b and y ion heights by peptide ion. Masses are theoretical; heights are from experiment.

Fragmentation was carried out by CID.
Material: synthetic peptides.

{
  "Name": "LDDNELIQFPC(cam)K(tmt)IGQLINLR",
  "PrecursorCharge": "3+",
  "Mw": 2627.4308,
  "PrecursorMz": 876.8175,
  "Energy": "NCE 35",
  "mzs": [402.246, 515.330, 587.231, 628.414, 642.422, 700.315, 722.437, 756.473, 770.963, 813.399, 844.498, 851.937, 908.527, 926.578, 936.990, 941.457, 965.069, 1001.019, 1021.611, 1057.561, 1086.132, 1088.526, 1114.103, 1143.154, 1200.667, 1227.667, 1258.181],
  "intensities": [20, 30, 50, 30, 40, 70, 40, 40, 999, 210, 799, 30, 919, 50, 10, 70, 589, 20, 310, 40, 80, 90, 40, 40, 50, 40, 10],
  "annotation": ["y3", "y4", "b5", "y5", "y9++", "b6", "y10++", "y6", "y11++", "b7", "y12++", "b12++", "y13++", "y8", "b14++", "b8", "y14++", "b15++", "y15++", "b16++", "y16++", "b9", "b17++", "y17++", "y18++", "b19++", "y19++"]
}

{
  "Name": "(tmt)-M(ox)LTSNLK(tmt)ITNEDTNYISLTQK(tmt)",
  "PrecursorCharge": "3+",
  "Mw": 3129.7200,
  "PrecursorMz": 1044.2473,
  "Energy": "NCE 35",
  "mzs": [359.737, 376.276, 377.206, 490.290, 504.334, 541.326, 605.382, 631.881, 648.872, 688.423, 706.385, 718.466, 738.947, 770.906, 792.412, 795.968, 805.498, 860.489, 878.452, 905.496, 918.582, 934.994, 968.527, 1025.548, 1081.646, 1107.080, 1113.623, 1163.622, 1170.165, 1195.688, 1207.138, 1227.186, 1262.754, 1263.680, 1270.702, 1296.736, 1314.204, 1321.226, 1375.838, 1377.768, 1411.763, 1540.806, 1654.849, 1719.972, 1755.896, 1868.980, 1936.046],
  "intensities": [15, 277, 77, 92, 77, 15, 292, 92, 31, 138, 46, 230, 77, 31, 92, 77, 584, 200, 31, 77, 999, 61, 277, 476, 215, 200, 138, 184, 31, 108, 200, 31, 61, 108, 230, 584, 61, 61, 31, 307, 169, 46, 46, 31, 108, 61, 31],
  "annotation": ["y4++", "y1", "b1", "b2", "y2", "y7++", "y3", "b7++", "y9++", "b8++", "y10++", "y4", "b9++", "y11++", "b5", "b10++", "y5", "b11++", "y13++", "b6", "y6", "y14++", "b13++", "b14++", "y7", "b15++", "y15++", "b16++", "y16++", "y8", "b17++", "y17++", "b7", "b18++", "y18++", "y9", "b19++", "y19++", "b8", "y20++", "y10", "y11", "y12", "b11", "y13", "y14", "b13"]
}

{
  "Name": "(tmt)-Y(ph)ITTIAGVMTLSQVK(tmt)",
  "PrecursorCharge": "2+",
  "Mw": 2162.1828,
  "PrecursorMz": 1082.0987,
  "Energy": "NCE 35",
  "mzs": [376.276, 473.200, 475.344, 586.284, 603.403, 687.332, 688.413, 690.435, 788.379, 789.460, 803.519, 901.463, 904.567, 972.500, 1029.522, 1035.607, 1128.590, 1134.675, 1191.697, 1259.631, 1262.734, 1360.678, 1375.818, 1473.763, 1476.866, 1560.795, 1577.913, 1688.853, 1690.997, 1787.922],
  "intensities": [250, 190, 140, 180, 100, 80, 20, 420, 80, 20, 230, 200, 290, 519, 190, 669, 400, 130, 599, 190, 999, 10, 250, 30, 140, 30, 190, 30, 100, 100],
  "annotation": ["y1", "b1", "y2", "b2", "y3", "b3", "y11++", "y4", "b4", "y13++", "y5", "b5", "y6", "b6", "b7", "y7", "b8", "y8", "y9", "b9", "y10", "b10", "y11", "b11", "y12", "b12", "y13", "b13", "y14", "b14"]
}